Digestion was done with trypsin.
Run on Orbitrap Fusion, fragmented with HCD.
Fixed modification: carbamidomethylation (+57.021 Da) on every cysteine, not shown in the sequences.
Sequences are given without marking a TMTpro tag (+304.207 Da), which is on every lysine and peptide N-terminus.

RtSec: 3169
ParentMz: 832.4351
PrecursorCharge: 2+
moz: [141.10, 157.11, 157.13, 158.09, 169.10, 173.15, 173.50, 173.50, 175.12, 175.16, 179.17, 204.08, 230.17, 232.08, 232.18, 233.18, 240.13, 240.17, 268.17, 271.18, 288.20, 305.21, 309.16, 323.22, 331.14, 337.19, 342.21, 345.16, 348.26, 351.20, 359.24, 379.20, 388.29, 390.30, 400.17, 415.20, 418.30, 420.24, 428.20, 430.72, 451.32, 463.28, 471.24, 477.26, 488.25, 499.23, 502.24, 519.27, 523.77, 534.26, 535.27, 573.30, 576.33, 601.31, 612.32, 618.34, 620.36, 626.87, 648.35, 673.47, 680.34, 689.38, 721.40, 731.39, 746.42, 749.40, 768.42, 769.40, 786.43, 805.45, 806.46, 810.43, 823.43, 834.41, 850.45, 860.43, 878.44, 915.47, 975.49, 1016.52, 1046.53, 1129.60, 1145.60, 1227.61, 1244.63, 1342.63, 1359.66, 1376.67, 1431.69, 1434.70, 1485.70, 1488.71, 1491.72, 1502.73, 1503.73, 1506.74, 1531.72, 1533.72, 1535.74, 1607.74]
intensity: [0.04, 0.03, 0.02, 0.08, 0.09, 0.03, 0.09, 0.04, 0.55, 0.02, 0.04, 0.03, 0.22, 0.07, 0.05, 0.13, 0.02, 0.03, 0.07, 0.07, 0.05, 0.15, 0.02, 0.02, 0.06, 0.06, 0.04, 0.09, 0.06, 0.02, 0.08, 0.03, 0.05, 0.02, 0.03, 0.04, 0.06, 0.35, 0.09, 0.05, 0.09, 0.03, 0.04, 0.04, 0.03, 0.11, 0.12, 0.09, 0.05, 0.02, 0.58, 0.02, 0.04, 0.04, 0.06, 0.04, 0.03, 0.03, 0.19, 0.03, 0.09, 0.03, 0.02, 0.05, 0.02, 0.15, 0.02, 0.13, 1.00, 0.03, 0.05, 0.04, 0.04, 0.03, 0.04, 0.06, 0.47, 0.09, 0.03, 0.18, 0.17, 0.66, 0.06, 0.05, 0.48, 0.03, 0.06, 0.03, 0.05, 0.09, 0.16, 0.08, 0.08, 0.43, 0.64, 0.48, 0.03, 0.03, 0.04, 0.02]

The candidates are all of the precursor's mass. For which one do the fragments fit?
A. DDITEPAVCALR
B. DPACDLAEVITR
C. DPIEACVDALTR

A: DDITEPAVCALR.

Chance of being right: 99%
Labelled peaks: 786.43 is y7, 1129.60 is y10, 535.27 is b2, 175.12 is y1, 1244.63 is y11, 878.44 is b5, 420.24 is b1, 648.35 is b3, 1016.52 is y9, 1046.53 is b7, 305.21 is whole tag, 749.40 is b4, 769.40 is y7-NH3, 502.24 is y4-NH3, 499.23 is internal PAVCA, 345.16 is internal CAL, 169.10 is internal PA, 915.47 is y8, 519.27 is y4, 428.20 is internal PAVC, 359.24 is y3, 158.09 is y1-NH3, 232.08 is internal CA, 268.17 is internal PAV, 271.18 is y2-NH3, 331.14 is internal AVC, 1145.60 is b8, 612.32 is internal PAVCAL, 860.43 is b5-H2O, 731.39 is b4-H2O, 288.20 is y2, 1227.61 is y11-NH3, 618.34 is y5, 601.31 is y5-NH3, 342.21 is y3-NH3, 141.10 is internal PA-CO, 850.45 is a5, 823.43 is p-H2O^2, 157.11 is y1-H2O, 620.36 is a3, 204.08 is internal CA-CO, 689.38 is y6, 975.49 is b6, 1376.67 is b10, 721.40 is a4